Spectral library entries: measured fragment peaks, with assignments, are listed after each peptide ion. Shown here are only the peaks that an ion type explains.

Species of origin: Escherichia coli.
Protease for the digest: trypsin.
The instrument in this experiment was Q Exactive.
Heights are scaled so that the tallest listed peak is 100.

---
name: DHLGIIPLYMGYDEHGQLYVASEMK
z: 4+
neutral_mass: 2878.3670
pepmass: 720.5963
peaks:
  101.071: 5  # Imm-Q
  104.053: 14  # Imm-M
  110.072: 20  # Imm-H
  129.102: 12  # y(1)-18
  130.086: 10  # y(1)-17
  136.076: 100  # Imm-Y
  147.113: 16  # y(1)
  183.149: 22  # internal IP-28
  211.144: 10  # internal IP
  225.098: 4  # a(2)
  253.093: 23  # b(2)
  267.116: 11  # internal YM-28
  278.153: 17  # y(2)
  295.111: 4  # internal YM
  299.171: 3  # internal GQL
  323.147: 3  # internal HGQ
  348.166: 3  # b(3)-18
  366.178: 15  # b(3)
  373.713: 7  # b(7)^2
  389.185: 5  # y(3)-18
  405.188: 3  # b(4)-18
  423.198: 22  # b(4)
  494.228: 7  # y(4)
  508.288: 8  # a(5)
  536.283: 33  # b(5)
  565.266: 13  # y(5)
  621.372: 4  # a(6)
  631.812: 5  # y(11)^2
  649.367: 46  # b(6)
  664.332: 5  # y(6)
  746.419: 4  # b(7)
  827.397: 6  # y(7)
  831.507: 5  # a(8)
  835.379: 4  # y(14)^2
  859.504: 22  # b(8)
  863.891: 19  # y(15)^2
  864.392: 23  # y(15)^2 isotope
  929.410: 15  # y(16)^2
  940.481: 4  # y(8)
  1010.943: 18  # y(17)^2
  1022.565: 8  # b(9)
  1125.560: 7  # y(10)
  1262.614: 3  # y(11)
  1263.622: 3  # y(11) isotope
Assignment confidence: very high

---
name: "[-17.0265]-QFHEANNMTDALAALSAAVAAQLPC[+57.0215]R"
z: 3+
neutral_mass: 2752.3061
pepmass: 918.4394
peaks:
  175.119: 100  # y(1)
  432.202: 63  # y(3)
  545.288: 46  # y(4)
  678.290: 36  # b(12)^2
  713.807: 69  # b(13)^2
  744.382: 52  # y(6)
  815.419: 40  # y(7)
  824.333: 38  # b(7)
  914.486: 39  # y(8)
  985.519: 32  # y(9)
  1143.592: 56  # y(11)
  1242.486: 55  # b(11)
  1497.647: 37  # b(14)
Assignment confidence: very high